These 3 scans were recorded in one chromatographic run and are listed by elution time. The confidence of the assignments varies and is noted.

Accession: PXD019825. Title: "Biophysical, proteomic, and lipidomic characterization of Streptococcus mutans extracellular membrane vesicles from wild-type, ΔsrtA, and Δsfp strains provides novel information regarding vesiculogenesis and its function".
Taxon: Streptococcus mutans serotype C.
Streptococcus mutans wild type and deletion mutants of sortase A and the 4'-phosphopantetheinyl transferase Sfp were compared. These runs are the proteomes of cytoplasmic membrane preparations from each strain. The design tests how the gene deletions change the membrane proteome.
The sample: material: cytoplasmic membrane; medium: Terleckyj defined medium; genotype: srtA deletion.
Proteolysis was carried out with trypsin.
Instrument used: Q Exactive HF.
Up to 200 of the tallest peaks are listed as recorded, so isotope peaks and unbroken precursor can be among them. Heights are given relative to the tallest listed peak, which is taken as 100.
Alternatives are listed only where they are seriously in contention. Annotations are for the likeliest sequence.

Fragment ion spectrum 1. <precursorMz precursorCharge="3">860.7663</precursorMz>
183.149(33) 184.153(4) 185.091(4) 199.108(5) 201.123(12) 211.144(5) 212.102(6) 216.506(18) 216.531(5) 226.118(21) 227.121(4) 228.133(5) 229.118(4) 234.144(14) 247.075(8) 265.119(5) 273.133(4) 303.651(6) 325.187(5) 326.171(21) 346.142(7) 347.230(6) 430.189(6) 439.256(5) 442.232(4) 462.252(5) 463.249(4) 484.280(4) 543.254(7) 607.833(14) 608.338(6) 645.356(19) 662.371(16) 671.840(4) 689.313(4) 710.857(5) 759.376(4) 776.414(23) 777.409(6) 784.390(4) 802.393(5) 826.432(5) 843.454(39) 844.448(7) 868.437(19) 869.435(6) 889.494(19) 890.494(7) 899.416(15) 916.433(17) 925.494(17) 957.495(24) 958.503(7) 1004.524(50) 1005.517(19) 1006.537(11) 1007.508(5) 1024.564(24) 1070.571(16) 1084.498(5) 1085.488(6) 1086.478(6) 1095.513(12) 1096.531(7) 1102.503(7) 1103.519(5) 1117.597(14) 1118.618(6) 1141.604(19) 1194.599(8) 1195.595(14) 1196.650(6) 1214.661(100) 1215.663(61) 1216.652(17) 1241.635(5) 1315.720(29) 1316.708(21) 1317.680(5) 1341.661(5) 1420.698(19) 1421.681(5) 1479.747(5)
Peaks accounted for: no ion series assigned
Interpretation: none found

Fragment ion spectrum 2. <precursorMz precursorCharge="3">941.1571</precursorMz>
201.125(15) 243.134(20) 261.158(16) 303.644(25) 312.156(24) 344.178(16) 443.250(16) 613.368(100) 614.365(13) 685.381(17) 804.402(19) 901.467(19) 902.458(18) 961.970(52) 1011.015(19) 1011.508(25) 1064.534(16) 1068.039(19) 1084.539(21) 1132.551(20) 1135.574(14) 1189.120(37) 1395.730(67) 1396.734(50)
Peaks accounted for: y5 = 613.368, y12 = 1395.730, y17^2+ = 1011.015, b6^2+ = 344.178, internal LTDL = 443.250, y17^2+ 13C = 1011.508, y12 13C = 1396.734
Interpretation: KQSQQSLESFVYPLTDLQDPEVLR with an M+1 precursor
Conf.: 0.60

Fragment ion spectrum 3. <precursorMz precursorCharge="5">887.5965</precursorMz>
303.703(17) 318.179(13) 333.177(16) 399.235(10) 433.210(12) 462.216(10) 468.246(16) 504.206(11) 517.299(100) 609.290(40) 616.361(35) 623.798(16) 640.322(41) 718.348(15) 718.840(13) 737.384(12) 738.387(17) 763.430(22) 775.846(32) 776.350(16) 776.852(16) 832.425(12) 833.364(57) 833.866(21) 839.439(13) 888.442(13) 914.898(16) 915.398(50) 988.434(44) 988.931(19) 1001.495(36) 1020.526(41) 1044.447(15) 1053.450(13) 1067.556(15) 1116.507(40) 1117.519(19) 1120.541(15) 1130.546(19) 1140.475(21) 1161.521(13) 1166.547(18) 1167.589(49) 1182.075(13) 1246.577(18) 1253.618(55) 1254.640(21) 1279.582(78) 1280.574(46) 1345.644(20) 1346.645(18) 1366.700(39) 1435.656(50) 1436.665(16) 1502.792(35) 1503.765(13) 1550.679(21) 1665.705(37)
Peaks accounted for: y3 = 333.177, y4 = 462.216, y5 = 609.290, y6 = 737.384, y8 = 1001.495, y9 = 1116.507, y10 = 1279.582, y12 = 1435.656, y12^2+ = 718.348, y13 = 1550.679, y13^2+ = 775.846, y14 = 1665.705, y14^2+ = 833.364, y15^2+ = 914.898, y16^2+ = 988.434, b12 = 1246.577, b12^2+ = 623.798, b13 = 1345.644, y17-17^2+ = 1044.447, b5-18 = 468.246, internal FLG = 318.179, y13^2+ 13C = 776.350, y13^2+ 13C2 = 776.852, y14^2+ 13C = 833.866, y16^2+ 13C = 988.931, y9 13C = 1117.519, y10 13C = 1280.574, b13 13C = 1346.645, y12 13C = 1436.665
Interpretation: AIETAGYKPGEEVFLGFDC[Carbamidomethyl]ASSEFYDN[Deamidated]GVYDYTKFEGEK
Conf.: 0.90
Modifications: carbamidomethylation on C19 and deamidation on N27 | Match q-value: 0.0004